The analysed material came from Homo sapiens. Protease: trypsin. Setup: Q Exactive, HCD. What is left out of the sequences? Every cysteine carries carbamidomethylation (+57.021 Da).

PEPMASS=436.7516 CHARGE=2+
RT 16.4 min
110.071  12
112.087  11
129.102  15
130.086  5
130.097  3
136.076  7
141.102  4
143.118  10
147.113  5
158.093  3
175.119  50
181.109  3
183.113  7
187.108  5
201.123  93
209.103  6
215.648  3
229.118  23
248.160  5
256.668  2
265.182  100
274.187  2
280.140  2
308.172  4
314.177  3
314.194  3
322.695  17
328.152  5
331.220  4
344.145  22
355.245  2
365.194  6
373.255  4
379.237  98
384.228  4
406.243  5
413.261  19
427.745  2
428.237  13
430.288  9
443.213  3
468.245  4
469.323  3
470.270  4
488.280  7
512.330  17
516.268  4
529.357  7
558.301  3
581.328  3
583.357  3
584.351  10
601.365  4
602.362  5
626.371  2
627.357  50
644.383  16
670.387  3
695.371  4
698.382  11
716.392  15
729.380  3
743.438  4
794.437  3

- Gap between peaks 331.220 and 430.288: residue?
  Measured gap 99.068 versus residue mass 99.068: a match to valine (V).

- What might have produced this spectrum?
  DLDVVRR
ID confidence: 99%

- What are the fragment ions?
  y4++ at 265.182 | y6++ at 379.237 | a2 at 201.123 | y5-NH3 at 627.357 | y1 at 175.119 | b2 at 229.118 | b3 at 344.145 | y3-NH3 at 413.261 | y4-NH3 at 512.330 | y5++ at 322.695 | y5 at 644.383 | parent-NH3++ at 428.237 | b6 at 698.382 | Imm-R-NH3 at 112.087 | y3 at 430.288 | y4 at 529.357 | int(DVVR) at 470.270 | y2 at 331.220 | b4 at 443.213 | a6 at 670.387 | y2-NH3 at 314.194 | y1-NH3 at 158.093 | parent-H2O++ at 427.745 | y4-NH3++ at 256.668 | int(VVR) at 355.245 | y5-H2O at 626.371
Further peaks fit a co-eluting peptide: AVHAHVNLGYTK/3 at m/z 437.24, with y1 at 147.113 | y2 at 248.160 | b3 at 308.172 | y4 at 468.245 | b5 at 516.268 | y5 at 581.328 | y6 at 695.371 | b7 at 729.380 | y7 at 794.437